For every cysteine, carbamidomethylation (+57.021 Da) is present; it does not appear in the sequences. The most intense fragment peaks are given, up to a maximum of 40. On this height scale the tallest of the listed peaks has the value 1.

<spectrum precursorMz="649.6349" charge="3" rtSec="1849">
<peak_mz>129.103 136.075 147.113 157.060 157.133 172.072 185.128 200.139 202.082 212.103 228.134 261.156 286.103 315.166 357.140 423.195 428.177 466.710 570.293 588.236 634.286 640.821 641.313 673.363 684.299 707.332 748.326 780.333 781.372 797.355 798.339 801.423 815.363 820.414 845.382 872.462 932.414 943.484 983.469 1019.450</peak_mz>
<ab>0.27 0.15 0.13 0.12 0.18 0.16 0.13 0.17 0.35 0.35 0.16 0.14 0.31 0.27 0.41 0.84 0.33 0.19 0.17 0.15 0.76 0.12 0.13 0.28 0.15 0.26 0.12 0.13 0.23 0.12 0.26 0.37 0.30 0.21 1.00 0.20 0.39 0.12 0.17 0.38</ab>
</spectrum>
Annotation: 147.113: y1 +K | 261.156: y2 +N | 634.286: y5 +PM(+15.99)E | 748.326: y6 +N | 845.382: y7 +P | 423.195: y7 2+ | 932.414: y8 +S | 466.710: y8 2+ | 1019.450: y9 +S | 172.072: b2 +NG | 588.236: b6 | 815.363: b8 +LN | 129.103: y1-H2O | 684.299: b7-NH3 | 797.355: b8-H2O | 798.339: b8-NH3 | 200.139: LN-CO internal | 202.082: NS internal | 212.103: PN internal | 228.134: LN internal | 315.166: NSL internal
Top candidate: NGNTNSLNLSSPNPM(+15.99)ENK (99%)
Mods: oxidation on M15
Formula: C77H127N25O32S
Calculated monoisotopic mass: 1945.8800 Da
Error: +1.5 ppm
Protein match: Trinucleotide repeat-containing gene 6B protein (TNRC6B, Q9UPQ9)

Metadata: The sample was sourced from Homo sapiens. Enzymatic digestion was performed using trypsin. The fragments were produced by HCD.